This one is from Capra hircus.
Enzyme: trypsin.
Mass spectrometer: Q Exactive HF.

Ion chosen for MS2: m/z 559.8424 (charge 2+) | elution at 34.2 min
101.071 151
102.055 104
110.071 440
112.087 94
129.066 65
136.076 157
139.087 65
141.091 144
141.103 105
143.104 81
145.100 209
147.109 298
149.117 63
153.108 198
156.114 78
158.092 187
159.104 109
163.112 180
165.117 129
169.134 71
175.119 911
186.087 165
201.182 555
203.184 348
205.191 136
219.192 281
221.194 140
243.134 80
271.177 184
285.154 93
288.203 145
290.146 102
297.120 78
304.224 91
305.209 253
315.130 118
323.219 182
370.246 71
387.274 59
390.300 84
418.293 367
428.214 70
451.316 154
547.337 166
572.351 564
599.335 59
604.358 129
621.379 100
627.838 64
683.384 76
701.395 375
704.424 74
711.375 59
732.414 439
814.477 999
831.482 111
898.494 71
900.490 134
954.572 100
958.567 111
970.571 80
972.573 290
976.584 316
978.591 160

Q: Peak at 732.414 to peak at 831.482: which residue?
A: The observed gap, 99.068, agrees with the residue mass of valine (V), 99.068.

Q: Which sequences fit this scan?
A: [+304.2054]-LEGQVLR, 98%

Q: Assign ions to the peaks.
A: 101.071 immonium Q, 102.055 immonium E, 112.087 immonium R-NH3, 158.092 y1-NH3+, 175.119 y1+, 186.087 int GQ, 271.177 y2-NH3+, 285.154 int GQV, 288.203 y2+, 297.120 int EGQ-H2O, 305.209 cleaved tag, 315.130 int EGQ, 370.246 y3-NH3+, 387.274 y3+, 390.300 a1+, 418.293 b1+, 547.337 b2+, 572.351 y5+, 604.358 b3+, 683.384 y6-H2O+, 701.395 y6+, 704.424 a4+, 732.414 b4+, 831.482 b5+

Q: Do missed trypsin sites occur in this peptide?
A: No missed cleavages.

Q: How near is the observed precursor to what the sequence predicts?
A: The m/z should be 559.8454 in theory, so the error is -5.3 ppm.

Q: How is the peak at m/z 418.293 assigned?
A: That peak, m/z 418.293, is b1+: the first residue (L), charge 1+.